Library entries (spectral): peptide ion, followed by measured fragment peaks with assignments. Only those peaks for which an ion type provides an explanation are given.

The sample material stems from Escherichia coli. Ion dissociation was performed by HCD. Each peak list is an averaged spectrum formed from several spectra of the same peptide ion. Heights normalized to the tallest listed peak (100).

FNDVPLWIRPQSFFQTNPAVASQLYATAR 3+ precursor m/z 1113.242
> 120.081=32% = imm F
> 136.076=14% = imm Y
> 159.092=7% = imm W
> 169.097=8% = int(PA)
> 175.119=21% = y1
> 183.150=8% = int(PL-CO)
> 211.144=8% = int(PL)
> 262.119=22% = b2
> 268.165=7% = int(PAV)
> 377.146=100% = b3
> 418.243=8% = y4
> 448.220=24% = a4
> 476.216=17% = b4
> 581.305=13% = y5
> 624.340=14% = y12 2+
> 694.391=8% = y6
> 822.448=13% = y7
> 909.482=32% = y8
> 980.516=62% = y9
> 1079.582=30% = y10
> 1141.609=10% = b9
> 1150.625=12% = y11
> 1177.109=9% = y21 2+
> 1233.633=7% = y22 2+
> 1234.150=11% = y22 2+ 13C
> 1247.675=89% = y12
> 1361.712=14% = y13
> 1423.250=11% = y25-NH3 2+
> 1431.756=76% = y25 2+
> 1462.760=12% = y14
> 2091.038=8% = b17
Confidence: 0.99

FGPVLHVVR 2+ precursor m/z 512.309
> 110.072=13% = imm H
> 120.081=80% = imm F
> 127.087=9% = int(GP-CO)
> 155.082=20% = int(GP)
> 169.134=57% = int(PV-CO)
> 175.120=28% = y1
> 177.103=12% = a2
> 197.129=30% = int(PV)
> 205.098=11% = b2
> 237.136=7% = int(HV)
> 251.151=6% = int(LH)
> 254.151=18% = int(GPV)
> 255.662=12% = y4 2+
> 274.188=11% = y2
> 302.151=7% = b3
> 310.214=6% = int(PVL)
> 312.204=19% = y5 2+
> 361.738=7% = y6 2+
> 373.257=24% = y3
> 410.265=59% = y7 2+
> 438.776=44% = y8 2+
> 493.290=6% = y4-NH3
> 510.317=87% = y4
> 623.401=100% = y5
> 722.471=38% = y6
> 819.523=30% = y7
> 876.543=22% = y8
Confidence: 0.99